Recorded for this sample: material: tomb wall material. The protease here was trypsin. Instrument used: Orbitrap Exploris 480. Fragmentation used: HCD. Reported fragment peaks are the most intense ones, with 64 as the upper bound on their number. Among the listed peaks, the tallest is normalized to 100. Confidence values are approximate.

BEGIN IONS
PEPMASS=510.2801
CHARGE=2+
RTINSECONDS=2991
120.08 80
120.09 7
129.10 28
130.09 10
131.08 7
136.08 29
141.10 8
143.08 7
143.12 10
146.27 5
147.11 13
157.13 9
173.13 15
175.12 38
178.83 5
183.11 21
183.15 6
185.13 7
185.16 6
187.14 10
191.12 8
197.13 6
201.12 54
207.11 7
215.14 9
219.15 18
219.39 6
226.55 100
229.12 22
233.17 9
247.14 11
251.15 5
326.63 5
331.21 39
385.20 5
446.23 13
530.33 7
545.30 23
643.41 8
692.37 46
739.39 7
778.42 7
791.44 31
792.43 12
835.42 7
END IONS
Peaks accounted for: 175.12 is y1 +R; 331.21 is y3 +GV; 545.30 is y5 +VD; 692.37 is y6 +F; 791.44 is y7 +V; 229.12 is b2 +EV; 201.12 is a2; 219.15 is internal VF-CO; 247.14 is internal VF; 120.08 is imm F
Best match: EVVFVDGVR
Match confidence: near certain, 99%
Formula: C46H74N12O14
Calculated mass: 1018.5447 Da
Matched intensity: 46%
Residues the ladder does not order: E1-V2, V5-D6, G7-V8